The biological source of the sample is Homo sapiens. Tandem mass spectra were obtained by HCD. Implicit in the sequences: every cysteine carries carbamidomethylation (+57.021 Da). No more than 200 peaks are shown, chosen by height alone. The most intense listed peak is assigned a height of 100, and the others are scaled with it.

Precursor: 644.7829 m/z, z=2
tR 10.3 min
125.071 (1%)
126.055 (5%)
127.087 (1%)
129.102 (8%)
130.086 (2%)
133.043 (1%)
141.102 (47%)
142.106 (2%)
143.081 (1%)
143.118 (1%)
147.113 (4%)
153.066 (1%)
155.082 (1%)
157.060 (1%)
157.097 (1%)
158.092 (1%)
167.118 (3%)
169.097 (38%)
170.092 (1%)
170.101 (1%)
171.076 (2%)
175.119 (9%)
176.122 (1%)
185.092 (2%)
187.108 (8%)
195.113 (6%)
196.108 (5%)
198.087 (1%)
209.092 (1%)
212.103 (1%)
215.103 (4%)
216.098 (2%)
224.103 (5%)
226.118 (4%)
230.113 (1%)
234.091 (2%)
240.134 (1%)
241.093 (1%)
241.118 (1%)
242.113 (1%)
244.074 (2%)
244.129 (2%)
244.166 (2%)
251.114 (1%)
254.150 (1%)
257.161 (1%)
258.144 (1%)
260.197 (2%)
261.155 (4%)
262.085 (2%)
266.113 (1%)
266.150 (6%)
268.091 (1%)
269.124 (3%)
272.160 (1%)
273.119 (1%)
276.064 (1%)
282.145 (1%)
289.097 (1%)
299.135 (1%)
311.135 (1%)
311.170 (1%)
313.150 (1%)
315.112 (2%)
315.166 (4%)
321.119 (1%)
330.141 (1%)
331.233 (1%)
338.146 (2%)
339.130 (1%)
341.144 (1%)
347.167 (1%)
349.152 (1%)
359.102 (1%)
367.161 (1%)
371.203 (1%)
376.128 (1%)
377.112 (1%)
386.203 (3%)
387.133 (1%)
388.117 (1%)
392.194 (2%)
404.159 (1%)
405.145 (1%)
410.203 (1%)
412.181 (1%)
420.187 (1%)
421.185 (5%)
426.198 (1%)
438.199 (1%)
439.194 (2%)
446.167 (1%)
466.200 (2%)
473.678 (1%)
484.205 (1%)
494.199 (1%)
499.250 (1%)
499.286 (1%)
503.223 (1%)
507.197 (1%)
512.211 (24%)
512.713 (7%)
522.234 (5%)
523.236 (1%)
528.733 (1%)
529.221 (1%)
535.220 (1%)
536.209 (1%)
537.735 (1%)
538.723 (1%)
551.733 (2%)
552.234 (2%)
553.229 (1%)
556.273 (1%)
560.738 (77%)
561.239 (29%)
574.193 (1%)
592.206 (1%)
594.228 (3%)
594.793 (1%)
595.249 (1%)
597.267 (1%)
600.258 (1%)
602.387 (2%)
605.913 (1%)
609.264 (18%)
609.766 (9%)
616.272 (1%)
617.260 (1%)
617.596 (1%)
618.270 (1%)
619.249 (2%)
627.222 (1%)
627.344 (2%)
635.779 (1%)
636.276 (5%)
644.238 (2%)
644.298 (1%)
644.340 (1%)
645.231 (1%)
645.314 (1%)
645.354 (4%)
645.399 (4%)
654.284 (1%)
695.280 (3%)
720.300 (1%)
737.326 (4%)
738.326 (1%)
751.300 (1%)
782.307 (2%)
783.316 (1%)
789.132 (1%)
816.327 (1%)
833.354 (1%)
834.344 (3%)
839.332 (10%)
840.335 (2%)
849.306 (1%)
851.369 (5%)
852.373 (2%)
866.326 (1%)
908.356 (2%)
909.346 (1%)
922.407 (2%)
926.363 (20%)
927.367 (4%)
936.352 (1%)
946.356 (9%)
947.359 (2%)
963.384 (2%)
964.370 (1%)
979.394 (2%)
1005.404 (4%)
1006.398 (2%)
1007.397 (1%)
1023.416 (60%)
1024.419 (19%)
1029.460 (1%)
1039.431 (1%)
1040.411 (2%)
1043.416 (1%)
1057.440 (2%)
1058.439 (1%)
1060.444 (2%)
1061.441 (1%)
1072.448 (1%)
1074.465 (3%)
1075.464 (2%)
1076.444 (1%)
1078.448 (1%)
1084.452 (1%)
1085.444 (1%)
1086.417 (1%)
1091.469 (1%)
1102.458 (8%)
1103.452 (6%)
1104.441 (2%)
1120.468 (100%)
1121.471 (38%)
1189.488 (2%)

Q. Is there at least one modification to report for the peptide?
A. None.

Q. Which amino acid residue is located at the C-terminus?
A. Arginine, R.

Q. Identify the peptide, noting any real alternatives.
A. APPPSGSTSCGDR
P(correct): 0.99

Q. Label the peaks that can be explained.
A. y11 1120.468; y11^2 560.738; y10 1023.416; a2 141.102; b2 169.097; y11 iso1 1121.471; y11^2 iso1 561.239; y10^2 512.211; y9 926.363; y10 iso1 1024.419; y12^2 609.264; y8 839.332; y12^2 iso1 609.766; y1 175.119; y11-H2O 1102.458; y10^2 iso1 512.713; y11-H2O iso1 1103.452; internal-PP 195.113; b3 266.150; internal-PSG-H2O 224.103; y9 iso1 927.367; y10-H2O 1005.404; internal-PP-CO 167.118; y6 695.280; y5 594.228; y7 782.307; internal-PS 185.092; y11-H2O^2 551.733; y8 iso1 840.335; y11-H2O^2 iso1 552.234; y9-H2O 908.356; a2 iso1 142.106; b2 iso1 170.101; internal-PPS 282.145; imm. C(cam) 133.043; y12-H2O^2 600.258; internal-PS-CO 157.097; y4 507.197; y1-NH3 158.092; internal-PSG 242.113; y2-NH3 273.119; prec-H2O^2 635.779; y3-NH3 330.141; y3 347.167; y7 iso1 783.316; y1 iso1 176.122; internal-PPSGS 426.198

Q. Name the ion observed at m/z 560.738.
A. m/z 560.738 is assigned as y11^2, that is, the last 11 residues (PPSGSTSCGDR), charge 2+.